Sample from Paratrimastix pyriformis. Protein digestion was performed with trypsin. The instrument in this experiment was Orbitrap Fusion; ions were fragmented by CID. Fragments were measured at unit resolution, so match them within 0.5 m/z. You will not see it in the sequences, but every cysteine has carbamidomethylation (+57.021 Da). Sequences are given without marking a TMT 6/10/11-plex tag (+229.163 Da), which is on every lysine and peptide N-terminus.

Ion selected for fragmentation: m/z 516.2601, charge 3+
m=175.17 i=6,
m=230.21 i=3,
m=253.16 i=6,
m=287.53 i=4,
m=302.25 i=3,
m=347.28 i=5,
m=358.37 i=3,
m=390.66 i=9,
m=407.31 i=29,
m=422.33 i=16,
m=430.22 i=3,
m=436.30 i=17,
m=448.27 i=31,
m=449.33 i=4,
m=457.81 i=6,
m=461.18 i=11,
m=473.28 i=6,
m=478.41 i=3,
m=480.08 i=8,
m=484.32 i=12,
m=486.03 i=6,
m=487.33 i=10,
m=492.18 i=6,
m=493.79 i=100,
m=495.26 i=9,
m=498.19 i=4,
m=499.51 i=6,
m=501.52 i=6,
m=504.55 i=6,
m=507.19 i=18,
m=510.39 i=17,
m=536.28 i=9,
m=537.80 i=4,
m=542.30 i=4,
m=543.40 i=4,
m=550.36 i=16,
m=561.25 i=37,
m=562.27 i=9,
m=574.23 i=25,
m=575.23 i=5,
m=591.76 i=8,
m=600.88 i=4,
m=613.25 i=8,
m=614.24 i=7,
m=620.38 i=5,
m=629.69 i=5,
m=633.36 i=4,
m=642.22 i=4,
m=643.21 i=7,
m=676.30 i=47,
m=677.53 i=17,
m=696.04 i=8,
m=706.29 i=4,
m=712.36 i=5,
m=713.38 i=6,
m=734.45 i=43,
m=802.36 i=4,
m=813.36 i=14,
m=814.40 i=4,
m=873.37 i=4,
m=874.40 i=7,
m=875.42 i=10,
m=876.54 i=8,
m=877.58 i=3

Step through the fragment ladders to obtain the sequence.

Given a precursor m/z of 516.2601 and a charge of 3+, the neutral mass equals 1545.758 Da.

y fragments, read from the C-terminus, starting with one water and one proton (19.018):
y1 175.17: +156.15 = R
y3 347.28: +172.11 = tentatively A + T, or D + G, order unknown
y4 448.27: +100.99 = T
y5 561.25: +112.98 = L/I
y6 676.30: +115.05 = D
y7 813.36: +137.06 = H
From: last y ion; to: whole peptide (MH+); difference: 733.41 = tentatively F + K(+229.16), or K(+229.16) + M(+15.99), after taking off the terminal +229.16, order unknown

The b ladder begins at 1.007 (a proton) and is read from the N-terminus:
b2 461.18: +460.17 = tentatively A + C(+57.02), after taking off the terminal +229.16, order unknown
b3 574.23: +113.05 = L/I
b4 734.45: +160.22 = C(+57.02)

Partial sequence: [460.17 Da]LCHDLT[172.11 Da]R. I and L are not distinguished.

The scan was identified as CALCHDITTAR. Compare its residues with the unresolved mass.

(+229.16)-C(+57.02)A weighs 460.231, for the gap of 460.17.
TA weighs 172.085, for the gap of 172.11.
Peptide mass: 1545.759 Da (calculated).

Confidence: 0.99
Labelled peaks: y1 at 175.17 | y3 at 347.28 | y4 at 448.27 | y5 at 561.25 | y6 at 676.30 | y7 at 813.36 | y7^2+ at 407.31 | y8^2+ at 487.33 | b2 at 461.18 | b3 at 574.23 | b4 at 734.45 | b5^2+ at 436.30 | b6^2+ at 493.79 | b7^2+ at 550.36 | b8^2+ at 600.88 | y4-H2O at 430.22 | precursor-H2O^3+ at 510.39 | y4 isotope at 449.33 | y5 isotope at 562.27 | b3 isotope at 575.23 | y7 isotope at 814.40